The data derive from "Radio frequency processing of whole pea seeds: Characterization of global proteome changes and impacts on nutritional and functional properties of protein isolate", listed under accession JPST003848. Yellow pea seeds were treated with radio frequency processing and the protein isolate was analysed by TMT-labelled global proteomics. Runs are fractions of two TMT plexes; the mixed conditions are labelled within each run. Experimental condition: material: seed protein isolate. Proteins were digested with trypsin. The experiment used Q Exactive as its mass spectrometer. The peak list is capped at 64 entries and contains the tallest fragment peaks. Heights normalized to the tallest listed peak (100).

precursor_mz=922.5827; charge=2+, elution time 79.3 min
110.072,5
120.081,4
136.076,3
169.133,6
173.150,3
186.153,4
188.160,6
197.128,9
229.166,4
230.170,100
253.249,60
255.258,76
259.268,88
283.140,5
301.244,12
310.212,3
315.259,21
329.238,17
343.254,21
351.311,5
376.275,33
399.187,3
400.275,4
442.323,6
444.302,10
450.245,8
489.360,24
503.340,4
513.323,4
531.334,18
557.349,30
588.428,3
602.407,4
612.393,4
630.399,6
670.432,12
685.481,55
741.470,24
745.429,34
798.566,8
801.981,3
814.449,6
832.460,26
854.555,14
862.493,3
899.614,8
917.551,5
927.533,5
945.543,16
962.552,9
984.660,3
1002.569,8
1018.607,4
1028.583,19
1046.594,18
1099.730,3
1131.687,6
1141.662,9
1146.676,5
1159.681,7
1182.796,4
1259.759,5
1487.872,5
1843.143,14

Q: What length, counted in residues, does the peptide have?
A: Number of residues: 13.

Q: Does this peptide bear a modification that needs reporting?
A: Yes, the peptide has a TMT 6/10/11-plex tag on the N-terminus, deamidation on N5 and a TMT 6/10/11-plex tag on K13.

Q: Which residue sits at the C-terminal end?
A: Lysine (K)

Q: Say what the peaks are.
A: 376.28 y1 +K[TMT6plex] | 489.36 y2 +L | 588.43 y3 +V | 685.48 y4 +P | 798.57 y5 +L | 899.61 y6 +T | 1099.73 y8 +SL | 343.25 b1 +[TMT6plex]-I | 444.30 b2 +T | 531.33 b3 +S | 630.40 b4 +V | 745.43 b5 +N[Deamidated] | 832.46 b6 +S | 945.54 b7 +L | 1046.59 b8 +T | 1159.68 b9 +L | 513.32 b3-H2O | 612.39 b4-H2O | 814.45 b6-H2O | 927.53 b7-H2O | 1028.58 b8-H2O | 1141.66 b9-H2O | 315.26 a1 | 503.34 a3 | 602.41 a4 | 917.55 a7 | 1131.69 a9 | 310.21 int LPV | 230.17 cleaved tag

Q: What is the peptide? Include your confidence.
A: [TMT6plex]-ITSVN[Deamidated]SLTLPVLK[TMT6plex], probability 0.99